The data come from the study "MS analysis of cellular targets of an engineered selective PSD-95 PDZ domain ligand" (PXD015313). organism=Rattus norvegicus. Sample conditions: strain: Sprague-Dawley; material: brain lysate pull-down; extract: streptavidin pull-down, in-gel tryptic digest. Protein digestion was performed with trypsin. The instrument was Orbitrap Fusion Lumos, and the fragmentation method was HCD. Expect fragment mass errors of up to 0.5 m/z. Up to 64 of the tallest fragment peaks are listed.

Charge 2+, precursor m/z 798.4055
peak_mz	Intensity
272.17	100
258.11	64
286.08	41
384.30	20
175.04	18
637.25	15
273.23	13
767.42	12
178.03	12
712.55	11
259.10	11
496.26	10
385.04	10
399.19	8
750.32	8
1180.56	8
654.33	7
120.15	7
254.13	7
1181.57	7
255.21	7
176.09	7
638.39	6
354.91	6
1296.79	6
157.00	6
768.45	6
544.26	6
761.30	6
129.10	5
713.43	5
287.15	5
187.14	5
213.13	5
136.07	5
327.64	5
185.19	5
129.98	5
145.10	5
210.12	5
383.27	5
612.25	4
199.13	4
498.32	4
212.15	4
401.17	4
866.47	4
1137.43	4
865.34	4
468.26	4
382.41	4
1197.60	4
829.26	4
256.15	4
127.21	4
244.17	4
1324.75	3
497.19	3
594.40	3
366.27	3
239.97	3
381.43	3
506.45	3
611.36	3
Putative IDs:
#1 (cam)-DLLGEEDIPREPR | likely
#2 D(cam)LLGEEDIPREPR | long shot
The site of the modification is ambiguous.
Protein: Disks large homolog 4 (Dlg4, P31016)
Protein positions: 300-312
Taxon: Rattus norvegicus
Measured neutral mass: 1594.796 Da
Annotated peaks, taking the likeliest candidate: 145.10: a1+ | 157.00: y1-H2O+ | 175.04: y1+ | 254.13: y2-H2O+ | 258.11: a2+ | 272.17: y2+ | 286.08: b2+ | 383.27: y3-H2O+ | 384.30: y6++ | 399.19: b3+ | 401.17: y3+ | 637.25: y5-NH3+ | 638.39: y5-NH3+ isotope | 654.33: y5+ | 712.55: y12++ | 750.32: y6-NH3+ | 767.42: y6+ | 768.45: y6+ isotope | 829.26: b7+ | 865.34: y7-NH3+ | 1180.56: y10-NH3+ | 1181.57: y10-NH3+ isotope | 1197.60: y10+ | 1324.75: b11+